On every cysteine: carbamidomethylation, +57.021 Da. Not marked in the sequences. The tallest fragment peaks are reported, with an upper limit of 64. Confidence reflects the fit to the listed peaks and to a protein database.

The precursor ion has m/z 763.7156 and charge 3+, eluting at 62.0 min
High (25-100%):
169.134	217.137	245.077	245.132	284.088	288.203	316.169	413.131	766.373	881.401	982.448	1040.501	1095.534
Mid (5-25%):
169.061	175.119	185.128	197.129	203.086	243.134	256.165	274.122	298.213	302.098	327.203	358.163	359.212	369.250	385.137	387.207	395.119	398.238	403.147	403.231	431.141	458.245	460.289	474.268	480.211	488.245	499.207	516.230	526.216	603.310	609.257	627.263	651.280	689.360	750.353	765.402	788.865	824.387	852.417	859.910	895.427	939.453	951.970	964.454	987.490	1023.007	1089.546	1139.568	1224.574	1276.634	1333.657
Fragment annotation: y1 175.119, a2 217.137, b2 245.132, int(AAL) 256.165, int(MAA) 274.122, b3 316.169, int(AALA) 327.203, a4 359.212, b4 387.207, y4 460.289, y7 689.360, y15²⁺ 788.865, y16²⁺ 824.387, y8 852.417, y17²⁺ 859.910, y18²⁺ 895.427, y9 939.453, y19²⁺ 951.970, y20²⁺ 987.490, y21²⁺ 1023.007, y10 1040.501, y11 1139.568, y12 1276.634, y13 1333.657
Rank 1: IMAALAAANEGHVTSYGGDAITR - 0.99
Modified residues: none
Theoretical neutral mass: 2288.1219 Da
Mass error: +1.3 ppm
Intensity explained: 43%
Cleavages seen: 16 of 22
From protein: L-threonine aldolase (Pden_3664, A1B887)
Neutral mass: 2288.125 Da
Probable second peptide in the scan: EGDELTDYEADLR, 2+, precursor 763.34. Ions: y2 288.203, b3 302.098, y3 403.231, b4 431.141, y4 474.268, y5 603.310, y6 766.373, y7 881.401, y8 982.448, y9 1095.534, y10 1224.574

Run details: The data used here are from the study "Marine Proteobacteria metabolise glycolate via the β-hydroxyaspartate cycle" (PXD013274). The sample was sourced from Paracoccus denitrificans PD1222. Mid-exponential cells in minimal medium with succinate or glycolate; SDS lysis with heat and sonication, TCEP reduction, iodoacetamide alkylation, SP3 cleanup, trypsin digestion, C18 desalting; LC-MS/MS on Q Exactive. Digestion was done with trypsin. Recorded on Q Exactive.